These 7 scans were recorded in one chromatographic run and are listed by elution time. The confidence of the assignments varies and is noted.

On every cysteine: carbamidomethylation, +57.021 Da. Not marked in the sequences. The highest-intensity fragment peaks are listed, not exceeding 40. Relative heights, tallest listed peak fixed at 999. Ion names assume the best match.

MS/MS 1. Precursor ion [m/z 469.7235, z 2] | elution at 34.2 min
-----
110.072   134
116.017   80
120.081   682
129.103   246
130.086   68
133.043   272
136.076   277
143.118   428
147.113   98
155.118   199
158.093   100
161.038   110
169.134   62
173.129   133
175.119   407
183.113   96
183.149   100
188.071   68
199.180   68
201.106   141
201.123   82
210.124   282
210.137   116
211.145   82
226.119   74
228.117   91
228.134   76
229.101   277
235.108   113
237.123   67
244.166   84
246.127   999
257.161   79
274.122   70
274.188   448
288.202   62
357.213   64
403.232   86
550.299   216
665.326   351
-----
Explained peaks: 120.08 [F immonium], 133.04 [a1], 158.09 [y1-NH3], 175.12 [y1], 246.13 [a2], 257.16 [y2-NH3], 274.12 [b2], 274.19 [y2], 403.23 [y3], 550.30 [y4], 665.33 [y5]
ID: CLDFEVR (0.99)
Mods: only the fixed ones; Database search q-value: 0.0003

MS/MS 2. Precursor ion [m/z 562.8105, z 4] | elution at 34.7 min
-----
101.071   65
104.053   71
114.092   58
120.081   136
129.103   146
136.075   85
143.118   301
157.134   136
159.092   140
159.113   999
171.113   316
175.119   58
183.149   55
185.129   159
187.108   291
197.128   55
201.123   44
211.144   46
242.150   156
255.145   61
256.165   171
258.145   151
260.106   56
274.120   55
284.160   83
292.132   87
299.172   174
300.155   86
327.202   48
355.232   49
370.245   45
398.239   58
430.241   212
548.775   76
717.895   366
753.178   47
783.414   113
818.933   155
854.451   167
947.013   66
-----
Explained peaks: 104.05 [M immonium], 143.12 [int(VA-CO)], 157.13 [int(AL-CO)], 159.11 [a2], 171.11 [int(VA)], 175.12 [y1], 183.15 [int(PL-CO)], 185.13 [int(AL)], 187.11 [b2], 211.14 [int(PL)], 242.15 [int(AVA)], 255.15 [y2-NH3], 256.17 [int(ALA)], 258.15 [b3], 274.12 [int(AAM)], 327.20 [int(ALAA)], 355.23 [int(AVAL)], 430.24 [y4], 548.78 [y11++], 717.90 [y14++], 783.41 [y15++], 818.93 [y16++], 854.45 [y17++]
ID: SVAVALAAMPLKPRPSGGDSAPR (0.90)
Mods: none; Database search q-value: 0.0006

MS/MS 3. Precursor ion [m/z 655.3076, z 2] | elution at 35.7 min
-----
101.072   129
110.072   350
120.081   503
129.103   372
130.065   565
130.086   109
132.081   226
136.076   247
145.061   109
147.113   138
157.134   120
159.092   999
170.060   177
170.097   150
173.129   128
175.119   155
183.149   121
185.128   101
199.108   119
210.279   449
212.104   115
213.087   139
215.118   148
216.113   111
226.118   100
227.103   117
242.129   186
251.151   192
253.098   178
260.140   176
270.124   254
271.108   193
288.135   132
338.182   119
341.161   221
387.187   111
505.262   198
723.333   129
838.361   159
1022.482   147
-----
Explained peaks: 101.07 [Q immonium], 129.10 [y1-H2O], 130.09 [y1-NH3], 147.11 [y1], 159.09 [W immonium], 260.14 [a2], 270.12 [b2-H2O], 288.14 [b2], 341.16 [b3-H2O], 387.19 [y3-NH3], 505.26 [y4], 723.33 [y6], 838.36 [y7], 1022.48 [y9]
ID: WTALDSMTQEK (0.99)
Mods: none; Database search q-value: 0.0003

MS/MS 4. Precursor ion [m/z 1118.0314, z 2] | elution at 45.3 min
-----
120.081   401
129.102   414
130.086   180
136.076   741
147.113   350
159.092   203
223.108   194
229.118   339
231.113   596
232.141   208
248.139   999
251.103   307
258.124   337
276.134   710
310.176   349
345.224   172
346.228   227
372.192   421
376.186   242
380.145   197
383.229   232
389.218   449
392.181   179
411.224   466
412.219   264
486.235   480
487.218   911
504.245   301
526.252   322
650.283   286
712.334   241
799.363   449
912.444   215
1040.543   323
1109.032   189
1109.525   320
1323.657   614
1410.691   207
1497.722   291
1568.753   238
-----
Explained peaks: 120.08 [F immonium], 129.10 [y1-H2O], 130.09 [y1-NH3], 136.08 [Y immonium], 147.11 [y1], 159.09 [W immonium], 229.12 [int(LD)], 248.14 [a2], 258.12 [b2-H2O], 276.13 [b2], 310.18 [y2], 372.19 [b3-NH3], 376.19 [int(FLD)], 380.15 [int(DTY)], 389.22 [b3], 392.18 [int(LDY)], 411.22 [y3], 412.22 [int(PADK)], 486.24 [b4-H2O], 487.22 [b4-NH3], 504.25 [b4], 526.25 [y4], 650.28 [b5-NH3], 712.33 [y5], 799.36 [y6], 912.44 [y7], 1040.54 [y8], 1109.03 [prec-H2O++], 1109.53 [prec-NH3++], 1323.66 [y11], 1410.69 [y12], 1497.72 [y13], 1568.75 [y14]
ID: QFLDYASSPADKLSWDTYK (0.99)
Mods: none; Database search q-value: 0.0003

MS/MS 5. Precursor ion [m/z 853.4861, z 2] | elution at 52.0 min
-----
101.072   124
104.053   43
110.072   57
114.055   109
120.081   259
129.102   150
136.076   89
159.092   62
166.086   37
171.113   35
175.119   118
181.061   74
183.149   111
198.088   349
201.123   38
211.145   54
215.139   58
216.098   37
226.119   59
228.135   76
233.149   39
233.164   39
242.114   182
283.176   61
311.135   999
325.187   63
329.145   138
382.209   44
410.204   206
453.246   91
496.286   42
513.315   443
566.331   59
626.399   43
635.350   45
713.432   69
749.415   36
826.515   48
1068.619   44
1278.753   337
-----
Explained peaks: 101.07 [Q immonium], 114.06 [b1], 175.12 [y1], 183.15 [int(PI-CO)], 198.09 [int(QS-H2O)], 201.12 [int(LS)], 211.15 [int(PI)], 216.10 [int(QS)], 226.12 [int(PQ)], 228.14 [int(IN)], 242.11 [b2], 311.14 [b3-H2O], 325.19 [int(PIN)], 329.15 [b3], 410.20 [b4-H2O], 453.25 [int(PINQ)], 496.29 [y4-NH3], 513.32 [y4], 566.33 [int(PINQL)], 626.40 [y5], 713.43 [y6], 826.52 [y7], 1068.62 [y9], 1278.75 [y11]
ID: (ac)-AQSVPINQLSIPQLR (0.99)
Mods: acetylation on the N-terminus; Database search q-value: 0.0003

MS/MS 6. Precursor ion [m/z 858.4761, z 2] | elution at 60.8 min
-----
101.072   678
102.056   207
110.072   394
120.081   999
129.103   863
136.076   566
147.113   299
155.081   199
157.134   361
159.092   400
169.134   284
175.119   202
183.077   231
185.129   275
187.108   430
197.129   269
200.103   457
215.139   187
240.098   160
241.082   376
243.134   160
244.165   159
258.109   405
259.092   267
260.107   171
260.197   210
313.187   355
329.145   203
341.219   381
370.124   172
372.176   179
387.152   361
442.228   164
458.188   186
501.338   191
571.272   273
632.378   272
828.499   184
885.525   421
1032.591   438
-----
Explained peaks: 101.07 [Q immonium], 102.06 [E immonium], 120.08 [F immonium], 129.10 [y1-H2O], 147.11 [y1], 157.13 [a2], 185.13 [b2], 260.20 [y2], 313.19 [b3], 329.15 [int(AQE)], 372.18 [int(EEI)], 387.15 [int(QEE)], 442.23 [b4], 458.19 [int(AQEE)], 501.34 [y4], 571.27 [b5], 632.38 [y5], 828.50 [y7], 885.53 [y8], 1032.59 [y9]
ID: IAQEEIFGPVMQILK (0.99)
Mods: none; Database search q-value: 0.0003

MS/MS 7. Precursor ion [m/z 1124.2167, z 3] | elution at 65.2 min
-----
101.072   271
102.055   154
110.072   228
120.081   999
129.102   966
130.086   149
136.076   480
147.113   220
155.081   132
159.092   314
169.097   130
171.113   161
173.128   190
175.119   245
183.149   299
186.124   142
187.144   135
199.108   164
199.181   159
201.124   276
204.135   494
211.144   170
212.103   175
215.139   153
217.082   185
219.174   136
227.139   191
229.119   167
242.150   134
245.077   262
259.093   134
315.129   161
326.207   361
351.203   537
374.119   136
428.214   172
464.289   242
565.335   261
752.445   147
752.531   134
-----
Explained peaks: 101.07 [Q immonium], 102.06 [E immonium], 120.08 [F immonium], 129.10 [y1-H2O], 130.09 [y1-NH3], 147.11 [y1], 159.09 [W immonium], 186.12 [y2-H2O], 204.14 [y2], 315.13 [b3], 351.20 [y3], 374.12 [int(DEE)], 428.21 [b4], 464.29 [y4], 565.34 [y5]
ID: ADQLKEWADLVDEEATGFINQDGFLTLFGK (0.60)

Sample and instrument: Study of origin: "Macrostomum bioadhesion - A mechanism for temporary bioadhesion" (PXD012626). Source species: Macrostomum lignano. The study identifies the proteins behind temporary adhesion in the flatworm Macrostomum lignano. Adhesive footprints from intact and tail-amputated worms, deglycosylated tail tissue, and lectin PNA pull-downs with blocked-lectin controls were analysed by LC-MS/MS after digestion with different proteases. Sample conditions: strain: DV1. The sample was digested using trypsin. Spectra were acquired by HCD fragmentation; the instrument was Q Exactive.